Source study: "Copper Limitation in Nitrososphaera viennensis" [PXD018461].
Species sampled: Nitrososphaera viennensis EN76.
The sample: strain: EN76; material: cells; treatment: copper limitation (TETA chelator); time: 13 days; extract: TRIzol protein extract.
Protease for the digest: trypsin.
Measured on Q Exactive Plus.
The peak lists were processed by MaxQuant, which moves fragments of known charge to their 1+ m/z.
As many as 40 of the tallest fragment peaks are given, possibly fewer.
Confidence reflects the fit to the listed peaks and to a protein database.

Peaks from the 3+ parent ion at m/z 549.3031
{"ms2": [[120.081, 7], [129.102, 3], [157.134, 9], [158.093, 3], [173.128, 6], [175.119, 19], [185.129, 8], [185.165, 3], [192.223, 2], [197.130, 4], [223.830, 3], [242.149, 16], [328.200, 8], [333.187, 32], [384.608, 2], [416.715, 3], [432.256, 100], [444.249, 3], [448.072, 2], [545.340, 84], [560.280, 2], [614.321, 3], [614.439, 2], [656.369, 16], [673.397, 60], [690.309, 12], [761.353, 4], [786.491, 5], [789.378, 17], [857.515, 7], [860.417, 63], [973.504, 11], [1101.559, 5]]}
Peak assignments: y1+ +R at 175.119 | y3+ +SA at 333.187 | y4+ +V at 432.256 | y5+ +L at 545.340 | y6+ +Q at 673.397 | y7+ +L at 786.491 | y8+ +A at 857.515 | b4+ at 444.249 | b6+ +DM at 690.309 | b7+ +V at 789.378 | b8+ +A at 860.417 | b9+ +L at 973.504 | b10+ +Q at 1101.559 | y1-NH3+ at 158.093 | y6-NH3+ at 656.369 | y6-H2O++ at 328.200 | a2+ at 173.128 | int(AL-CO) at 157.134 | int(AL) at 185.129 | int(LQ) at 242.149
Proposed sequence: LSDKDMVALQLVSAR (confidence 99%)
Mods: none | Chemical formula: C70H124N20O23S | Calculated mass: 1644.8869 Da | Precursor mass error: +0.4 ppm | Matched intensity: 92% | Bond coverage: 9 of 14 | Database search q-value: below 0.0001 | From protein: Uncharacterized protein (NVIE_013300, A0A060HQW8) | Organism: Nitrososphaera viennensis | Precursor neutral mass: 1644.887 Da | Order not shown by the fragments: L1-K4, D5-M6, S13-A14